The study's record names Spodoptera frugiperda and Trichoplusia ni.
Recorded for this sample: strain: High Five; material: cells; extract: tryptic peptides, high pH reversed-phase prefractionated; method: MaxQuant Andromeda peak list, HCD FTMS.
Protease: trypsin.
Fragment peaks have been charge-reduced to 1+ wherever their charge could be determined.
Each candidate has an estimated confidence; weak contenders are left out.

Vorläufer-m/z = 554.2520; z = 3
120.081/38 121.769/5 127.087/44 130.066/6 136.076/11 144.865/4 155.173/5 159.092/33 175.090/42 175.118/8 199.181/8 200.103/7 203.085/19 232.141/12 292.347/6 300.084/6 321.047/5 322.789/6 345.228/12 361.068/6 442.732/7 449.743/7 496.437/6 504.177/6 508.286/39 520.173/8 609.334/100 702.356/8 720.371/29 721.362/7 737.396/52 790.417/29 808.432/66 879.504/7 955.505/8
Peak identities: 175.118: y1, 232.141: y2, 345.228: y3, 508.286: y4, 609.334: y5, 737.396: y6, 808.432: y7, 955.505: y8, 203.085: b2, 520.173: b5, 720.371: y6-NH3, 790.417: y7-H2O, 175.090: a2, 200.103: int(AQ), 120.081: imm F, 136.076: imm Y, 159.092: imm W
Putative IDs:
* AMDSDWFAQTYLGR	0.99
Modifications: none
Formula: C74H105N19O23S
Calculated monoisotopic mass: 1659.7351 Da
Matched intensity: 77%
Bond coverage: 10 of 13